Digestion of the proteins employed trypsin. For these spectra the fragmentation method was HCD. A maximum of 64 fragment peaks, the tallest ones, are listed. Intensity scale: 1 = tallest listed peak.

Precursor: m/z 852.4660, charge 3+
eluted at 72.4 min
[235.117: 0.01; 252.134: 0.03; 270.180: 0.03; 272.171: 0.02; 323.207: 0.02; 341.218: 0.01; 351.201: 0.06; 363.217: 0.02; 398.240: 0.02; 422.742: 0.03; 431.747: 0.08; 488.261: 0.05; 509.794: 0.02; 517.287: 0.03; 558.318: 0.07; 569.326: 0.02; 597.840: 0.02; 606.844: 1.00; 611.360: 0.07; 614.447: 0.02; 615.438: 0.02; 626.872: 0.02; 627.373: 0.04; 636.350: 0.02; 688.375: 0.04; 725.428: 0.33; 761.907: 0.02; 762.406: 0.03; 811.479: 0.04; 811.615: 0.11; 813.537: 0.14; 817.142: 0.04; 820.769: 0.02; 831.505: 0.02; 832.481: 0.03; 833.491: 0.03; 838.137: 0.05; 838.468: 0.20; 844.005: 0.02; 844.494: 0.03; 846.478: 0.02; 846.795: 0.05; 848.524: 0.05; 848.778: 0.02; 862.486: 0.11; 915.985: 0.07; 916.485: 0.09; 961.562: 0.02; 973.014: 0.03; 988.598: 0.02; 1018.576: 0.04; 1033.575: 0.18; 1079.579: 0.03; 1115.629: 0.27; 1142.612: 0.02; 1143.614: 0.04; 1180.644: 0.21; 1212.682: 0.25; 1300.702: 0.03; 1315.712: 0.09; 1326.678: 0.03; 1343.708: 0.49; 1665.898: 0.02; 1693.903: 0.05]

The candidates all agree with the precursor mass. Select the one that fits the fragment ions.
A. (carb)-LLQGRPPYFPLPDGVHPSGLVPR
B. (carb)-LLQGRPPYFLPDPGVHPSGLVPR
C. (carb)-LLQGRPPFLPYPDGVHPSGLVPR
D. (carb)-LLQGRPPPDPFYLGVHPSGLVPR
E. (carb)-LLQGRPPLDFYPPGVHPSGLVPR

Answer: E

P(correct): 99%
Identified fragments:
* 272.171 = y2
* 725.428 = y7
* 363.217 = y7(2+)
* 862.486 = y8
* 431.747 = y8(2+)
* 961.562 = y9
* 1018.576 = y10
* 509.794 = y10(2+)
* 1115.629 = y11
* 558.318 = y11(2+)
* 1212.682 = y12
* 606.844 = y12(2+)
* 688.375 = y13(2+)
* 761.907 = y14(2+)
* 973.014 = y18(2+)
* 1079.579 = y20(2+)
* 1143.614 = y21(2+)
* 270.180 = b2
* 398.240 = b3
* 611.360 = b5
* 1033.575 = b9
* 517.287 = b9(2+)
* 1180.644 = b10
* 1343.708 = b11
* 1693.903 = b15
* 915.985 = b16(2+)
* 1142.612 = b21(2+)
* 422.742 = y8-H2O(2+)
* 597.840 = y12-H2O(2+)
* 1326.678 = b11-NH3
* 1315.712 = a11
* 1665.898 = a15
* 846.795 = precursor-NH3(3+)
* 235.117 = int(HP)
* 252.134 = int(PPG)
* 351.201 = int(PPGV)
* 488.261 = int(PPGVH)
* 762.406 = y14(2+) M+1
* 916.485 = b16(2+) M+1